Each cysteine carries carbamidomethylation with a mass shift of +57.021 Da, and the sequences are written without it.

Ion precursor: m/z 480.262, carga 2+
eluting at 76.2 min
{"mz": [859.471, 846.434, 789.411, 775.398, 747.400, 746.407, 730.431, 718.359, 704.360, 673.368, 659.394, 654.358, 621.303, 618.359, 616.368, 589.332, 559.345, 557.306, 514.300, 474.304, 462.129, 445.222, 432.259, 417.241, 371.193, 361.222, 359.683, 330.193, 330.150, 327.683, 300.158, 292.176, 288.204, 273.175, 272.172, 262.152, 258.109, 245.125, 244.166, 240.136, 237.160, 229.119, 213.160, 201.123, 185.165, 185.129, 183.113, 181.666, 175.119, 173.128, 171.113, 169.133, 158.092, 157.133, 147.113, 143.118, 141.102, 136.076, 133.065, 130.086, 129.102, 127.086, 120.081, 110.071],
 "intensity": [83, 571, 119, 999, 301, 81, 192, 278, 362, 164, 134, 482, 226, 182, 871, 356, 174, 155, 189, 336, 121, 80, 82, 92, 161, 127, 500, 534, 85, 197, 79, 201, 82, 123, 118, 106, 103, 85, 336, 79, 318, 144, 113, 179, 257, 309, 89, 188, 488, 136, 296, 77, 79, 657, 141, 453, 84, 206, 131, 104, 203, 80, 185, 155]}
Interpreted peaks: y1 175.119 | y2 262.152 | y3 361.222 | y4 474.304 | y5 589.332 | y6 704.360 | y7 775.398 | y8 846.434 | b2 185.129 | b4 371.193 | y1-NH3 158.092 | y2-NH3 245.125 | a2 157.133 | int(AAD) 258.109
Interpretation: LAADDLVSR
Estimated probability: 99%
Formula: C40H70N12O15 | Theoretical neutral mass: 958.5084 Da | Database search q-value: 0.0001 | Source protein: Chromosome partition protein Smc (smc, P9WGF3) | Species: Mycobacterium tuberculosis | Precursor neutral mass: 958.509 Da | Stretches of unproven order: none

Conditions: The analysed material came from Mycobacterium tuberculosis H37Rv. The protease used was trypsin. MS/MS acquired on Orbitrap Eclipse.